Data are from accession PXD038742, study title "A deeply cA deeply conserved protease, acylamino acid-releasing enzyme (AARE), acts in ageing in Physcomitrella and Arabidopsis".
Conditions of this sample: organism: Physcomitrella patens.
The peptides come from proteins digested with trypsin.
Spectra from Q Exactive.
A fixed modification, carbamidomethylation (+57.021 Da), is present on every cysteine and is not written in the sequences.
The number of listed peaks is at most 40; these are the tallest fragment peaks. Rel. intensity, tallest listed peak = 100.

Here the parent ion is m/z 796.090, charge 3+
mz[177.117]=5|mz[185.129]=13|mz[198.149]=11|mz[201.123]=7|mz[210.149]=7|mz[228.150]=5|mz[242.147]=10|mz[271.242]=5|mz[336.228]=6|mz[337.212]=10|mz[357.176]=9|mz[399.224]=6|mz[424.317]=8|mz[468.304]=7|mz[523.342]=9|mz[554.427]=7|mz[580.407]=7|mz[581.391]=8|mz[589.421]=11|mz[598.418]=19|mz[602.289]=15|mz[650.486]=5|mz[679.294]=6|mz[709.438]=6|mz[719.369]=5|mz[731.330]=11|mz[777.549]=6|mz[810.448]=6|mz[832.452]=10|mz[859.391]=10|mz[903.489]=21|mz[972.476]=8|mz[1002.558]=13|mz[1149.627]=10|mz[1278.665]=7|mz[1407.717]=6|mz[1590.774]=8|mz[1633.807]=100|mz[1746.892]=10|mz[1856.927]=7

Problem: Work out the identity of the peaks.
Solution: {"719.37": "y6", "832.45": "y7 +L", "903.49": "y8 +A", "1002.56": "y9 +V", "1149.63": "y10 +F", "1278.67": "y11 +E", "1407.72": "y12 +E", "1633.81": "y14 +PE", "1746.89": "y15 +I", "185.13": "b2 +AL", "399.22": "b4 +VD", "1856.93": "y16-H2O", "357.18": "internal-DLQ"}

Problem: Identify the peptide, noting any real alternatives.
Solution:
1. ALVDLQIPEEEFVALKEEASR (99%)
Looks chimeric with: TGSVEAIETSLDVLIQEPENSR [z=3] - y5 602.29, y6 731.33, y7 859.39, y8 972.48